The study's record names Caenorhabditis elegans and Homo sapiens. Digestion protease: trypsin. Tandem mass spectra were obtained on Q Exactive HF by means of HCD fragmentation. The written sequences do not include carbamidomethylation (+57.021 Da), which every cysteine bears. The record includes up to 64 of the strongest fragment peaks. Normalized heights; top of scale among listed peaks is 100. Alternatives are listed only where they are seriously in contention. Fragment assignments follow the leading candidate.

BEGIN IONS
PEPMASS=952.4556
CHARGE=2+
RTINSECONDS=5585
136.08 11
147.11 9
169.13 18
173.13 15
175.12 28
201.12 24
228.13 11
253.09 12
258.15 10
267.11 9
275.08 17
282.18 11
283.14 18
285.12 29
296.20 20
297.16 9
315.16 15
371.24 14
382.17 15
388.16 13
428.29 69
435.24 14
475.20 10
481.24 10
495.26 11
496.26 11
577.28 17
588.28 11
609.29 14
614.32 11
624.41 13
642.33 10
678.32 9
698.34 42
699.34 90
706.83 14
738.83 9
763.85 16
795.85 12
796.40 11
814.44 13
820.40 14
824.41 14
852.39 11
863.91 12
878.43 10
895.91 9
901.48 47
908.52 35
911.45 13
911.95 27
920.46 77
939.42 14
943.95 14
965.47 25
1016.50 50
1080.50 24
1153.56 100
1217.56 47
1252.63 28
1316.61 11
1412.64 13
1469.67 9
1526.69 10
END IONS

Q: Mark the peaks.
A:
- 175.12: y1
- 435.24: y3
- 678.32: y5
- 878.43: y7
- 965.47: y8
- 1080.50: y9
- 1217.56: y10
- 609.29: y10(2+)
- 1316.61: y11
- 738.83: y12(2+)
- 795.85: y13(2+)
- 852.39: y14(2+)
- 895.91: y15(2+)
- 201.12: b2
- 588.28: b5
- 824.41: b7
- 939.42: b8
- 1469.67: b13
- 258.15: y2-64
- 371.24: y3-64
- 614.32: y5-64
- 814.44: y7-64
- 901.48: y8-64
- 1016.50: y9-64
- 1153.56: y10-64
- 577.28: y10-64(2+)
- 1252.63: y11-64
- 706.83: y12-64(2+)
- 1526.69: y13-64
- 763.85: y13-64(2+)
- 820.40: y14-64(2+)
- 863.91: y15-64(2+)
- 296.20: b3-18
- 173.13: a2
- 920.46: precursor-64(2+)
- 943.95: precursor-17(2+)
- 297.16: int(SLN-18)
- 315.16: int(SLN)
- 388.16: int(LNC)
- 475.20: int(SLNC)

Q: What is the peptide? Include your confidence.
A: LSLNCVHDSSINELM[Oxidation]R
Confidence: 0.99

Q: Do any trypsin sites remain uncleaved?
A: Zero missed sites.

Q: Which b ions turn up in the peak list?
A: b2, b5, b7, b8 and b13.